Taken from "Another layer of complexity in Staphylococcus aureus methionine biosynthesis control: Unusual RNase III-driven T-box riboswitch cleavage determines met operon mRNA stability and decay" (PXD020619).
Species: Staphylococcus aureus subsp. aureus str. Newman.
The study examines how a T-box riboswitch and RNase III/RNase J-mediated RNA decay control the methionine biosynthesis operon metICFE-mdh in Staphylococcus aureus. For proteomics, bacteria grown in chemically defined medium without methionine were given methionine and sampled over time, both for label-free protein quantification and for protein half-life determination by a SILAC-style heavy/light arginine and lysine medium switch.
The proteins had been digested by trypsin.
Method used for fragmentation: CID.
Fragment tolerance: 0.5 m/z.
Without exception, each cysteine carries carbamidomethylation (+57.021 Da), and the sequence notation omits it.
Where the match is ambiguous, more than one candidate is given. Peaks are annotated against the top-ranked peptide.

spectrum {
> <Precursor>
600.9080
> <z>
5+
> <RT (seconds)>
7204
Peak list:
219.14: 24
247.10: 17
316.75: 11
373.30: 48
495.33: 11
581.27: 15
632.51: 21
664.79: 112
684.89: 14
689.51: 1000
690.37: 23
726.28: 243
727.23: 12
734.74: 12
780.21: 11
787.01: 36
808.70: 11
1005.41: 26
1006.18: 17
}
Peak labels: a2 at 219.14, y5²⁺ at 373.30, y3 at 495.33, y4 at 632.51, b17-NH3²⁺ at 1005.41
Ranked matches:
  VFVEDDR[+10.0083]LTLVSLNK[+8.0142]DYDDLHFYR[+10.0083] (60%)
  other (40%)
Precursor neutral mass: 2999.504 Da